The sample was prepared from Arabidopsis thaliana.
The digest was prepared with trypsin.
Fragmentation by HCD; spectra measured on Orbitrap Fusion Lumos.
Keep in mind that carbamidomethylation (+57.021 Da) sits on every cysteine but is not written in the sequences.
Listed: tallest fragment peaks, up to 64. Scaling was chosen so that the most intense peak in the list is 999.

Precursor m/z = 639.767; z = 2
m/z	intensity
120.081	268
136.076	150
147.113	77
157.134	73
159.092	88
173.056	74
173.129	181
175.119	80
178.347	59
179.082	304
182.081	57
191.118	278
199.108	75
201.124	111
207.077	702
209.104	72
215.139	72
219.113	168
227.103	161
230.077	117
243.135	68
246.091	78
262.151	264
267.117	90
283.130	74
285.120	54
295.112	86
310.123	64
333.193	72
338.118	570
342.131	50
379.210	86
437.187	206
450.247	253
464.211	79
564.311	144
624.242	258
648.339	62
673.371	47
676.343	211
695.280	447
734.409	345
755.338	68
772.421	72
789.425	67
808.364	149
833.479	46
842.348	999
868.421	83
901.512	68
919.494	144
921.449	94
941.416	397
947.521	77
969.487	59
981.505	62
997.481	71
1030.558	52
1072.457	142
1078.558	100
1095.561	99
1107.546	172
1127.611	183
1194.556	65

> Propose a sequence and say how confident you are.
(carb)-YMVFACSDSR [good, 90%]

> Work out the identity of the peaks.
175.12: y1 | 262.15: y2 | 464.21: y4 | 624.24: y5 | 695.28: y6 | 842.35: y7 | 941.42: y8 | 1072.46: y9 | 207.08: b1 | 338.12: b2 | 437.19: b3 | 179.08: a1 | 310.12: a2 | 191.12: int. FA-CO | 219.11: int. FA | 120.08: imm(F) | 136.08: imm(Y)